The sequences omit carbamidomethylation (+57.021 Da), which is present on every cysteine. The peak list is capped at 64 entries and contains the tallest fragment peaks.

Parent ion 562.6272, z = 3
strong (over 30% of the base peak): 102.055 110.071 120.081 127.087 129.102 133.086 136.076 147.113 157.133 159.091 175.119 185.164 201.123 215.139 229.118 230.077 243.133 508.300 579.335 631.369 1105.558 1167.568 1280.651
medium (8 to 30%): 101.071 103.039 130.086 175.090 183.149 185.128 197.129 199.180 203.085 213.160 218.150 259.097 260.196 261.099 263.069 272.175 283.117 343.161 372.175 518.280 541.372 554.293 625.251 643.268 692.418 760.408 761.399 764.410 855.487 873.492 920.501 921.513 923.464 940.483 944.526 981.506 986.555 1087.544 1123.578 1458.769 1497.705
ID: QQEADAVALELEELK
Probability: 0.99
Lower-ranked matches: none close
PTMs: none
Error: +4.6 ppm
Share of listed intensity explained: 21%
Bonds covered: 8 of 14
Source protein: Structural maintenance of chromosomes protein (smc2, B8A5K9)
Order not shown by the fragments: Q1-A6
Ion assignments: y1 147.113 | y2 260.196 | y4 518.280 | y5 631.369 | y6 760.408 | y7 873.492 | y8 944.526 | b6 643.268 | y1-H2O 129.102 | y1-NH3 130.086 | y7-H2O 855.487 | b6-H2O 625.251 | a1 101.071 | imm E 102.055

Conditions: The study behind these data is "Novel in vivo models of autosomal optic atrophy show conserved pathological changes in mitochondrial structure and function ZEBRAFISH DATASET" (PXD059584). Taxonomy: Danio rerio. Sample details: material: larval heads. For digestion, trypsin was used. Instrument: Q Exactive. Note that fragments of known charge are reported as if singly charged.